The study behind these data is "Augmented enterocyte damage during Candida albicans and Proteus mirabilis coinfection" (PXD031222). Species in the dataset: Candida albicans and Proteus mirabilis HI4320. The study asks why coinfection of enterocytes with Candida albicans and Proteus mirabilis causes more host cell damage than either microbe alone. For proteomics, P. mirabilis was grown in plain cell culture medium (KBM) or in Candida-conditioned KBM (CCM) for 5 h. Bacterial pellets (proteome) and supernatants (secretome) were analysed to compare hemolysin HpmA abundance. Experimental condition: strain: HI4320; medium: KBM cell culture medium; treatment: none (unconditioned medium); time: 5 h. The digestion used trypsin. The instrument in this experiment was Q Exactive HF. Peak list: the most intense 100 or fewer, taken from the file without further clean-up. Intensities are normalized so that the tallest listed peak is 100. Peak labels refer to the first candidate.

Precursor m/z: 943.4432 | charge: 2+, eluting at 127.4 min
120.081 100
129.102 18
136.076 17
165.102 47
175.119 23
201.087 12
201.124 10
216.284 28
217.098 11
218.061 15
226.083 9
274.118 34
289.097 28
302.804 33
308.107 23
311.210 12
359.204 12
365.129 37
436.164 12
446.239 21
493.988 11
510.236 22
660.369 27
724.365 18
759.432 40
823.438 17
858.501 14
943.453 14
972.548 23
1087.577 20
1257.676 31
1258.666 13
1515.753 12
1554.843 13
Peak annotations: 120.081 = F immonium | 175.119 = y1 | 289.097 = int C[Carbamidomethyl]GA | 308.107 = b2 | 359.204 = y3-CH4SO | 365.129 = b3 | 436.164 = b4 | 446.239 = y4-CH4SO | 510.236 = y4 | 660.369 = y6-CH4SO | 724.365 = y6 | 759.432 = y7-CH4SO | 823.438 = y7 | 858.501 = y8-CH4SO | 972.548 = y9-CH4SO | 1087.577 = y10-CH4SO | 1257.676 = y12-CH4SO
Possible peptides:
* FC[Carbamidomethyl]GAEGLDNVVTLSTM[Oxidation]R, probability 0.90
Modifications: carbamidomethylation on C2 and oxidation on M16
Calculated mass: 1884.8710 Da
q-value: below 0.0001
Neutral mass: 1884.872 Da
Residues the ladder does not order: F1-C2, E5-V10, T12-L13, S14-M16